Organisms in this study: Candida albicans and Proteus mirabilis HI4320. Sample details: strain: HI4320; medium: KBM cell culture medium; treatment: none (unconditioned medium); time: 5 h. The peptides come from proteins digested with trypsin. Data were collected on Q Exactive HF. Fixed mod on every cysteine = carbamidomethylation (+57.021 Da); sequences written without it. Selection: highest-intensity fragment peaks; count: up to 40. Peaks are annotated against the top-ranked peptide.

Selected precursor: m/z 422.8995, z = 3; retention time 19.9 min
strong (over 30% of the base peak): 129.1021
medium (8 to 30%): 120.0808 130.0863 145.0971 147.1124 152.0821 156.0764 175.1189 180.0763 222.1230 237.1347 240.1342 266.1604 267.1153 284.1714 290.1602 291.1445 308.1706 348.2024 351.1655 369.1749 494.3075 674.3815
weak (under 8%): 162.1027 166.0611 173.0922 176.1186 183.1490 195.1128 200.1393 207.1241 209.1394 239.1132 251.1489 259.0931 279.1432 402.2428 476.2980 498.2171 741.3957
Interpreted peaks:
147.1124: y1+
284.1714: y2+
494.3075: y4+
240.1342: b2+
369.1749: b3+
498.2171: b4+
129.1021: y1-H2O+
130.0863: y1-NH3+
266.1604: y2-H2O+
476.2980: y4-H2O+
222.1230: b2-H2O+
351.1655: b3-H2O+
348.2024: PIH internal
120.0808: imm(F)
Putative IDs:
1. [-17.0265]-QKEEFKPIHK, firm
Mods: cyclisation to pyroglutamate on the N-terminus; Molecular formula: C59H91N15O16; Theoretical neutral mass: 1265.6768 Da; Explained intensity: 54%; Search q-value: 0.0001; Source protein: Cysteine--tRNA ligase (cysS, B4F1M6); Residues: 11-20; Precursor neutral mass: 1265.677 Da